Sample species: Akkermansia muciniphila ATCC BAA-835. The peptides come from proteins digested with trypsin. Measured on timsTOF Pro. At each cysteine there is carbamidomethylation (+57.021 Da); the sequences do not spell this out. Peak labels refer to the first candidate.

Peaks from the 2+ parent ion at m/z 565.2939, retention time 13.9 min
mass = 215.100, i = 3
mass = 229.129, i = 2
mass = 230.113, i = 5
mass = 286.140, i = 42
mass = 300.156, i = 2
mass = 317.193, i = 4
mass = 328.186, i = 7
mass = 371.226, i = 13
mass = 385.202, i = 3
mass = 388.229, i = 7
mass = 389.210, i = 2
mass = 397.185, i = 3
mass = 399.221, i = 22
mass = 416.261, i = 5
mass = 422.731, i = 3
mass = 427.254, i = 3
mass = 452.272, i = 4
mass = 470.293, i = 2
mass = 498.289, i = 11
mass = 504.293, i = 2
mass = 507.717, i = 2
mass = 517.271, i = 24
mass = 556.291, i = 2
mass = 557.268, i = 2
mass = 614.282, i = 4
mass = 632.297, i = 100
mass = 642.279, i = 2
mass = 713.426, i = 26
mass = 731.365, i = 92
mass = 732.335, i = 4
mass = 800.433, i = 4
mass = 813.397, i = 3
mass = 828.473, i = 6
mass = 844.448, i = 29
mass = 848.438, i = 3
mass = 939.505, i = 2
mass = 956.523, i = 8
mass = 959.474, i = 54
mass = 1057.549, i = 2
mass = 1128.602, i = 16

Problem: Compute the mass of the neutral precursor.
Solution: 1128.573 Da = 2 × (m/z − 1.00728).

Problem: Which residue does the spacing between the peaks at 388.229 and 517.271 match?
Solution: gap=129.042; residue=glutamate (E); residue mass=129.043

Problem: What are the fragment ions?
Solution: 317.193 y3, 388.229 y4, 517.271 y5, 632.297 y6, 731.365 y7, 844.448 y8, 422.731 y8(2+), 959.474 y9, 286.140 b3, 399.221 b4, 498.289 b5, 813.397 b8, 229.129 y2-17, 614.282 y6-18, 371.226 a4, 470.293 a5, 556.291 precursor-18(2+), 215.100 int VD, 328.186 int VDL, 427.254 int VDLV

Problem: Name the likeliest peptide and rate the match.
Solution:
- AVDLVDEAAAR: confident

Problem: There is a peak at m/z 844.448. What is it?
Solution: That's y8 at m/z 844.448, in other words the last 8 residues (LVDEAAAR), charge 1+.

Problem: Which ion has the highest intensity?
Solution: That's y6 at m/z 632.297, in other words the last 6 residues (DEAAAR), charge 1+.